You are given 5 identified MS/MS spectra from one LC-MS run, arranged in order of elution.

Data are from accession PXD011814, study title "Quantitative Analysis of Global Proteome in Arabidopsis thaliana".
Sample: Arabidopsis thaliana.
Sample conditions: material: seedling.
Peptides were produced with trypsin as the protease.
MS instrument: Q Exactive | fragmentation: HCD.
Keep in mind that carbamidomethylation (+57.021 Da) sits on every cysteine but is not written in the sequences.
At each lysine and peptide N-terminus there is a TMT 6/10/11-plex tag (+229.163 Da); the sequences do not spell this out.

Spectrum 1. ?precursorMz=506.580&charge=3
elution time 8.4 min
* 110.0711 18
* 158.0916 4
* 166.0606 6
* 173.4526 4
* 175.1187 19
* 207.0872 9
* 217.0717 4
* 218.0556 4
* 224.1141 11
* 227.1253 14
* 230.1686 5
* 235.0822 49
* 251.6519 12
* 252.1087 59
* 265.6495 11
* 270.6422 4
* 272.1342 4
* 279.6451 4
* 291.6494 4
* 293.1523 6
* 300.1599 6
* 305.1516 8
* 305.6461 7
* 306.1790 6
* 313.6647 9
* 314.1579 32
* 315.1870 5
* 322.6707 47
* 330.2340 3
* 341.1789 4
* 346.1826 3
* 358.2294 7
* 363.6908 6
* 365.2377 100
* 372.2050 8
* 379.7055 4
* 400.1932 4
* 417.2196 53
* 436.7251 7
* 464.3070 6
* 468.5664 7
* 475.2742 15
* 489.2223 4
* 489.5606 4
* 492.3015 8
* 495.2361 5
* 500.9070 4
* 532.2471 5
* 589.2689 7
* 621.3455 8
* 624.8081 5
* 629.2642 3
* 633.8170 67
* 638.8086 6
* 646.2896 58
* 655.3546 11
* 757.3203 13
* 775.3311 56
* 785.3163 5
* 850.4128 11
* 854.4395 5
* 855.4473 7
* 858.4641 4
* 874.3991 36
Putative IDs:
- NHYVEGGDAGNR | very strong, 99%
Molecular formula: C60[13C]4H97N20[15N]O22
What each peak is:
* 110.0711 18 [Imm-H]
* 158.0916 4 [y1-NH3]
* 166.0606 6 [unassigned]
* 173.4526 4 [unassigned]
* 175.1187 19 [y1]
* 207.0872 9 [unassigned]
* 217.0717 4 [unassigned]
* 218.0556 4 [unassigned]
* 224.1141 11 [unassigned]
* 227.1253 14 [unassigned]
* 230.1686 5 [whole tag]
* 235.0822 49 [unassigned]
* 251.6519 12 [unassigned]
* 252.1087 59 [unassigned]
* 265.6495 11 [unassigned]
* 270.6422 4 [unassigned]
* 272.1342 4 [y2-NH3]
* 279.6451 4 [unassigned]
* 291.6494 4 [unassigned]
* 293.1523 6 [unassigned]
* 300.1599 6 [unassigned]
* 305.1516 8 [unassigned]
* 305.6461 7 [unassigned]
* 306.1790 6 [unassigned]
* 313.6647 9 [b3-H2O++]
* 314.1579 32 [b3-NH3++]
* 315.1870 5 [unassigned]
* 322.6707 47 [b3++]
* 330.2340 3 [unassigned]
* 341.1789 4 [unassigned]
* 346.1826 3 [y3]
* 358.2294 7 [unassigned]
* 363.6908 6 [b4-NH3++]
* 365.2377 100 [unassigned]
* 372.2050 8 [b4++]
* 379.7055 4 [unassigned]
* 400.1932 4 [y4-NH3]
* 417.2196 53 [y4]
* 436.7251 7 [b5++]
* 464.3070 6 [unassigned]
* 468.5664 7 [unassigned]
* 475.2742 15 [unassigned]
* 489.2223 4 [unassigned]
* 489.5606 4 [unassigned]
* 492.3015 8 [unassigned]
* 495.2361 5 [unassigned]
* 500.9070 4 [prec-NH3+++]
* 532.2471 5 [y5]
* 589.2689 7 [y6]
* 621.3455 8 [unassigned]
* 624.8081 5 [unassigned]
* 629.2642 3 [y7-NH3]
* 633.8170 67 [unassigned]
* 638.8086 6 [unassigned]
* 646.2896 58 [y7]
* 655.3546 11 [unassigned]
* 757.3203 13 [y8-H2O]
* 775.3311 56 [y8]
* 785.3163 5 [unassigned]
* 850.4128 11 [unassigned]
* 854.4395 5 [b5-H2O]
* 855.4473 7 [unassigned]
* 858.4641 4 [unassigned]
* 874.3991 36 [y9]

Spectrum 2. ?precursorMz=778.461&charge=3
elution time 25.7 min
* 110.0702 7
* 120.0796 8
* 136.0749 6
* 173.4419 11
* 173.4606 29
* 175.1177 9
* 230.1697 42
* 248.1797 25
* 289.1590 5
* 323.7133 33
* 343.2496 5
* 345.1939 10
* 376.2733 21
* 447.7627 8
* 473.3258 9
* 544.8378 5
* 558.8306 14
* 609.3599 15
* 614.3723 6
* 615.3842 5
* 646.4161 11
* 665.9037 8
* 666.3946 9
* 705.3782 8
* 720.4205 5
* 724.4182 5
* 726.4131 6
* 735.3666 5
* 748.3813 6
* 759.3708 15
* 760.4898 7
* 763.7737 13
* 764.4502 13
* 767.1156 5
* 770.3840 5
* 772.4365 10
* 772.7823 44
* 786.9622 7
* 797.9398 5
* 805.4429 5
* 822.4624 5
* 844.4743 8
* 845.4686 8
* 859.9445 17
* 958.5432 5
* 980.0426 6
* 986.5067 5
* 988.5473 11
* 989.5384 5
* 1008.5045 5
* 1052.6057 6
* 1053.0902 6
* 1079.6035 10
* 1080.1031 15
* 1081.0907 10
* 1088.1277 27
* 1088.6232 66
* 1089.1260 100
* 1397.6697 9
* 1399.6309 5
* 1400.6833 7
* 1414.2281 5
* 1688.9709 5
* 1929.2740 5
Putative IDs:
- GKETLTELIEDNRK | very strong, 99%
Molecular formula: C93[13C]12H180N23[15N]3O32
What each peak is:
* 110.0702 7 [unassigned]
* 120.0796 8 [unassigned]
* 136.0749 6 [unassigned]
* 173.4419 11 [unassigned]
* 173.4606 29 [unassigned]
* 175.1177 9 [unassigned]
* 230.1697 42 [whole tag]
* 248.1797 25 [unassigned]
* 289.1590 5 [unassigned]
* 323.7133 33 [y3++]
* 343.2496 5 [unassigned]
* 345.1939 10 [unassigned]
* 376.2733 21 [y1]
* 447.7627 8 [unassigned]
* 473.3258 9 [unassigned]
* 544.8378 5 [b6++]
* 558.8306 14 [y7++]
* 609.3599 15 [b7++]
* 614.3723 6 [unassigned]
* 615.3842 5 [unassigned]
* 646.4161 11 [y3]
* 665.9037 8 [b8++]
* 666.3946 9 [unassigned]
* 705.3782 8 [unassigned]
* 720.4205 5 [unassigned]
* 724.4182 5 [unassigned]
* 726.4131 6 [unassigned]
* 735.3666 5 [unassigned]
* 748.3813 6 [unassigned]
* 759.3708 15 [unassigned]
* 760.4898 7 [unassigned]
* 763.7737 13 [unassigned]
* 764.4502 13 [unassigned]
* 767.1156 5 [unassigned]
* 770.3840 5 [unassigned]
* 772.4365 10 [y11-NH3++]
* 772.7823 44 [prec-NH3+++]
* 786.9622 7 [b10++]
* 797.9398 5 [unassigned]
* 805.4429 5 [unassigned]
* 822.4624 5 [unassigned]
* 844.4743 8 [b11++]
* 845.4686 8 [y12++]
* 859.9445 17 [unassigned]
* 958.5432 5 [unassigned]
* 980.0426 6 [unassigned]
* 986.5067 5 [unassigned]
* 988.5473 11 [unassigned]
* 989.5384 5 [unassigned]
* 1008.5045 5 [unassigned]
* 1052.6057 6 [unassigned]
* 1053.0902 6 [unassigned]
* 1079.6035 10 [unassigned]
* 1080.1031 15 [unassigned]
* 1081.0907 10 [unassigned]
* 1088.1277 27 [unassigned]
* 1088.6232 66 [unassigned]
* 1089.1260 100 [unassigned]
* 1397.6697 9 [unassigned]
* 1399.6309 5 [unassigned]
* 1400.6833 7 [unassigned]
* 1414.2281 5 [unassigned]
* 1688.9709 5 [unassigned]
* 1929.2740 5 [unassigned]

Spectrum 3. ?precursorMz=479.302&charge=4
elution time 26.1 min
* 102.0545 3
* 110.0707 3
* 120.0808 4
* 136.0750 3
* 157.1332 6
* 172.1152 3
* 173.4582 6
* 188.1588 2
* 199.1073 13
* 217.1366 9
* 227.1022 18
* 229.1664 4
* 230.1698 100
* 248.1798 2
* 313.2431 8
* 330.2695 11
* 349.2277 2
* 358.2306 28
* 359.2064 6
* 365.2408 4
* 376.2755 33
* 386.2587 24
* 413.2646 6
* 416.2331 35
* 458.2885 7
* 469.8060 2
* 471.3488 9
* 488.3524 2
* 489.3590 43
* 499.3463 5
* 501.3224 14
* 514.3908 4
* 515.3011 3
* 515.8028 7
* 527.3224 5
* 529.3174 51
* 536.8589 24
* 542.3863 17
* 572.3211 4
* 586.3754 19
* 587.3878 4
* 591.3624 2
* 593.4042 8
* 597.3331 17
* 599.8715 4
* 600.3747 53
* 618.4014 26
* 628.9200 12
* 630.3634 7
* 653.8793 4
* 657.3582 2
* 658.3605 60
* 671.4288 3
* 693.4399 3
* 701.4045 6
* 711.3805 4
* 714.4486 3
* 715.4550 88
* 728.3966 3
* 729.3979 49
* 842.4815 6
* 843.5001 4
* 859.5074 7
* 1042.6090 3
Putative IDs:
- EGLEALKPELK | very strong, 99%
Molecular formula: C79[13C]12H155N16[15N]3O24
What each peak is:
* 102.0545 3 [Imm-E]
* 110.0707 3 [unassigned]
* 120.0808 4 [unassigned]
* 136.0750 3 [unassigned]
* 157.1332 6 [unassigned]
* 172.1152 3 [unassigned]
* 173.4582 6 [unassigned]
* 188.1588 2 [unassigned]
* 199.1073 13 [int. PE-CO]
* 217.1366 9 [unassigned]
* 227.1022 18 [int. PE]
* 229.1664 4 [unassigned]
* 230.1698 100 [whole tag]
* 248.1798 2 [unassigned]
* 313.2431 8 [unassigned]
* 330.2695 11 [unassigned]
* 349.2277 2 [y4-H2O++]
* 358.2306 28 [y4++]
* 359.2064 6 [unassigned]
* 365.2408 4 [unassigned]
* 376.2755 33 [y1]
* 386.2587 24 [unassigned]
* 413.2646 6 [unassigned]
* 416.2331 35 [b2]
* 458.2885 7 [unassigned]
* 469.8060 2 [unassigned]
* 471.3488 9 [y2-H2O]
* 488.3524 2 [unassigned]
* 489.3590 43 [y2]
* 499.3463 5 [unassigned]
* 501.3224 14 [a3]
* 514.3908 4 [unassigned]
* 515.3011 3 [unassigned]
* 515.8028 7 [unassigned]
* 527.3224 5 [unassigned]
* 529.3174 51 [b3]
* 536.8589 24 [y5++]
* 542.3863 17 [int. ALK]
* 572.3211 4 [unassigned]
* 586.3754 19 [unassigned]
* 587.3878 4 [unassigned]
* 591.3624 2 [b7-H2O++]
* 593.4042 8 [y6++]
* 597.3331 17 [unassigned]
* 599.8715 4 [unassigned]
* 600.3747 53 [b7++]
* 618.4014 26 [y3]
* 628.9200 12 [y7++]
* 630.3634 7 [a4]
* 653.8793 4 [unassigned]
* 657.3582 2 [unassigned]
* 658.3605 60 [b4]
* 671.4288 3 [int. EALK]
* 693.4399 3 [y8++]
* 701.4045 6 [a5]
* 711.3805 4 [b5-H2O]
* 714.4486 3 [unassigned]
* 715.4550 88 [y4]
* 728.3966 3 [unassigned]
* 729.3979 49 [b5]
* 842.4815 6 [b6]
* 843.5001 4 [unassigned]
* 859.5074 7 [unassigned]
* 1042.6090 3 [unassigned]

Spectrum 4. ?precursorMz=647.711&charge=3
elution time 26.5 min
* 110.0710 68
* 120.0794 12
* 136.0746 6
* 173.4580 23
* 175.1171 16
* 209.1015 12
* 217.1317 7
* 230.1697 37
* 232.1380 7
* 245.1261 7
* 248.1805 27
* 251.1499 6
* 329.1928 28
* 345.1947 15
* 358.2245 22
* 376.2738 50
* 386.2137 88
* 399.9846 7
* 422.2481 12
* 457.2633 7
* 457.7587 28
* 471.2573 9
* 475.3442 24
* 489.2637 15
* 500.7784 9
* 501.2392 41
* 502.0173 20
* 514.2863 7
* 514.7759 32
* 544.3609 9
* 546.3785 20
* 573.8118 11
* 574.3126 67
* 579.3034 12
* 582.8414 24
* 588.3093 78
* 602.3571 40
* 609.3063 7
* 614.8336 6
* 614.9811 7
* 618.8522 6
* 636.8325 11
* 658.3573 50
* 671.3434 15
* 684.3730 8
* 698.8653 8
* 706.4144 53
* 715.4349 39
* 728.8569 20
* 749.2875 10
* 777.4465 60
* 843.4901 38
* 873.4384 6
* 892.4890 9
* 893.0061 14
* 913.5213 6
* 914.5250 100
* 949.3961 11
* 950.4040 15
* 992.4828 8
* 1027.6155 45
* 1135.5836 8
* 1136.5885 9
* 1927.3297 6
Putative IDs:
- QMLIQAIHACAVK | very strong, 99%
Molecular formula: C80[13C]8H151N21[15N]2O21S2
What each peak is:
* 110.0710 68 [Imm-H]
* 120.0794 12 [unassigned]
* 136.0746 6 [unassigned]
* 173.4580 23 [unassigned]
* 175.1171 16 [unassigned]
* 209.1015 12 [int. HA]
* 217.1317 7 [unassigned]
* 230.1697 37 [whole tag]
* 232.1380 7 [unassigned]
* 245.1261 7 [unassigned]
* 248.1805 27 [unassigned]
* 251.1499 6 [int. IH]
* 329.1928 28 [unassigned]
* 345.1947 15 [y4-NH3++]
* 358.2245 22 [b1]
* 376.2738 50 [y1]
* 386.2137 88 [unassigned]
* 399.9846 7 [unassigned]
* 422.2481 12 [unassigned]
* 457.2633 7 [unassigned]
* 457.7587 28 [y6++]
* 471.2573 9 [b2-H2O]
* 475.3442 24 [y2]
* 489.2637 15 [b2]
* 500.7784 9 [unassigned]
* 501.2392 41 [unassigned]
* 502.0173 20 [unassigned]
* 514.2863 7 [unassigned]
* 514.7759 32 [unassigned]
* 544.3609 9 [unassigned]
* 546.3785 20 [y3]
* 573.8118 11 [unassigned]
* 574.3126 67 [unassigned]
* 579.3034 12 [unassigned]
* 582.8414 24 [b8++]
* 588.3093 78 [unassigned]
* 602.3571 40 [b3]
* 609.3063 7 [unassigned]
* 614.8336 6 [unassigned]
* 614.9811 7 [unassigned]
* 618.8522 6 [unassigned]
* 636.8325 11 [unassigned]
* 658.3573 50 [unassigned]
* 671.3434 15 [unassigned]
* 684.3730 8 [unassigned]
* 698.8653 8 [unassigned]
* 706.4144 53 [y4]
* 715.4349 39 [b4]
* 728.8569 20 [unassigned]
* 749.2875 10 [unassigned]
* 777.4465 60 [y5]
* 843.4901 38 [b5]
* 873.4384 6 [unassigned]
* 892.4890 9 [unassigned]
* 893.0061 14 [unassigned]
* 913.5213 6 [unassigned]
* 914.5250 100 [b6]
* 949.3961 11 [unassigned]
* 950.4040 15 [unassigned]
* 992.4828 8 [unassigned]
* 1027.6155 45 [b7]
* 1135.5836 8 [unassigned]
* 1136.5885 9 [unassigned]
* 1927.3297 6 [unassigned]

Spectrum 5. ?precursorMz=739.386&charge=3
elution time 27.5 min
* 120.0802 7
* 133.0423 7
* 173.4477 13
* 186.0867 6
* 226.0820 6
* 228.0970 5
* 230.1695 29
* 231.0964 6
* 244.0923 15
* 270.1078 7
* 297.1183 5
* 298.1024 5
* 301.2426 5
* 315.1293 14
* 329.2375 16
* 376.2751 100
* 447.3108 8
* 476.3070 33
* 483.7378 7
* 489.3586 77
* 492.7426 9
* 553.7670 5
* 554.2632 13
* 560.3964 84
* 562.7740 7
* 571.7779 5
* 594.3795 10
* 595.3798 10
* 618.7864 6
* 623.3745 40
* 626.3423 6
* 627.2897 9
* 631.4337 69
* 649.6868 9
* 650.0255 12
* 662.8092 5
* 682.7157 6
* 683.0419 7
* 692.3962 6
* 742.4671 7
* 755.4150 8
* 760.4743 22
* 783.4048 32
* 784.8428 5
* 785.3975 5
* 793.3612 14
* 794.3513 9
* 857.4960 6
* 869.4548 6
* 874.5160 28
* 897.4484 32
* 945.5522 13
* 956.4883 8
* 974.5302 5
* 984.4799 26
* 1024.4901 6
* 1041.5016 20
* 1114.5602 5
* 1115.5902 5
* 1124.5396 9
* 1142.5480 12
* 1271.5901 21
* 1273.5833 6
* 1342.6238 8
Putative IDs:
- VFFCNSGTEANEAAIK | very strong, 99%
Molecular formula: C92[13C]8H156N22[15N]2O30S
What each peak is:
* 120.0802 7 [Imm-F]
* 133.0423 7 [Imm-C(cam)]
* 173.4477 13 [unassigned]
* 186.0867 6 [int. AN]
* 226.0820 6 [int. NE-H2O]
* 228.0970 5 [unassigned]
* 230.1695 29 [whole tag]
* 231.0964 6 [int. TE]
* 244.0923 15 [int. NE]
* 270.1078 7 [unassigned]
* 297.1183 5 [int. EAN-H2O]
* 298.1024 5 [unassigned]
* 301.2426 5 [a1]
* 315.1293 14 [int. EAN]
* 329.2375 16 [b1]
* 376.2751 100 [y1]
* 447.3108 8 [unassigned]
* 476.3070 33 [b2]
* 483.7378 7 [unassigned]
* 489.3586 77 [y2]
* 492.7426 9 [unassigned]
* 553.7670 5 [unassigned]
* 554.2632 13 [unassigned]
* 560.3964 84 [y3]
* 562.7740 7 [unassigned]
* 571.7779 5 [unassigned]
* 594.3795 10 [unassigned]
* 595.3798 10 [a3]
* 618.7864 6 [unassigned]
* 623.3745 40 [b3]
* 626.3423 6 [unassigned]
* 627.2897 9 [unassigned]
* 631.4337 69 [y4]
* 649.6868 9 [unassigned]
* 650.0255 12 [unassigned]
* 662.8092 5 [unassigned]
* 682.7157 6 [unassigned]
* 683.0419 7 [unassigned]
* 692.3962 6 [unassigned]
* 742.4671 7 [y5-H2O]
* 755.4150 8 [a4]
* 760.4743 22 [y5]
* 783.4048 32 [b4]
* 784.8428 5 [unassigned]
* 785.3975 5 [unassigned]
* 793.3612 14 [unassigned]
* 794.3513 9 [unassigned]
* 857.4960 6 [y6-NH3]
* 869.4548 6 [a5]
* 874.5160 28 [y6]
* 897.4484 32 [b5]
* 945.5522 13 [y7]
* 956.4883 8 [a6]
* 974.5302 5 [unassigned]
* 984.4799 26 [b6]
* 1024.4901 6 [unassigned]
* 1041.5016 20 [b7]
* 1114.5602 5 [a8]
* 1115.5902 5 [unassigned]
* 1124.5396 9 [b8-H2O]
* 1142.5480 12 [b8]
* 1271.5901 21 [b9]
* 1273.5833 6 [unassigned]
* 1342.6238 8 [b10]